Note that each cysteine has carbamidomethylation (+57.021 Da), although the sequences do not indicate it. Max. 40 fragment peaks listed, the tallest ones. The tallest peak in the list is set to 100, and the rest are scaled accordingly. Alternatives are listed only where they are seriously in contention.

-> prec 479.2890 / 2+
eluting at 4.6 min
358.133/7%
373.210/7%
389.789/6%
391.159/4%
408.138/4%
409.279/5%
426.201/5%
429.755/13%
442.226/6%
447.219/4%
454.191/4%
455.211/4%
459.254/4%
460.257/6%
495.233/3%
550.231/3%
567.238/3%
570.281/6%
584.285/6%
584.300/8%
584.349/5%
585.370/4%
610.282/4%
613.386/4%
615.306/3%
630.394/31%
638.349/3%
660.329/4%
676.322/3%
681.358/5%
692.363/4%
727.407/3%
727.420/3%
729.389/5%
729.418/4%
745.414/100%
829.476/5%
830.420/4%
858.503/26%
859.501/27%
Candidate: VLDNQIKK, almost certain
Modifications: none; Molecular formula: C42H76N12O13; Calculated mass: 956.5655 Da; Error: -2.1 ppm; Bonds covered: 5 of 7; Organism: Homo sapiens
Fragment matches:
y_5: 630.39
y_6 +D: 745.41
y_6^2: 373.21
y_7 +L: 858.50
y_7^2: 429.76
b_4: 442.23
b_5 +Q: 570.28
y_6-H2O: 727.41
internal DNQ: 358.13
y_7 iso1: 859.50

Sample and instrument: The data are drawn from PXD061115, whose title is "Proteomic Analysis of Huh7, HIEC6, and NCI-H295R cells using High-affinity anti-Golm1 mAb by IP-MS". Organism of origin: Homo sapiens. The sample: strain: HIEC-6; treatment: control IgG pull-down; extract: immunoprecipitation. Protease used: trypsin. Instrument used: Bruker Daltonics timsTOF series.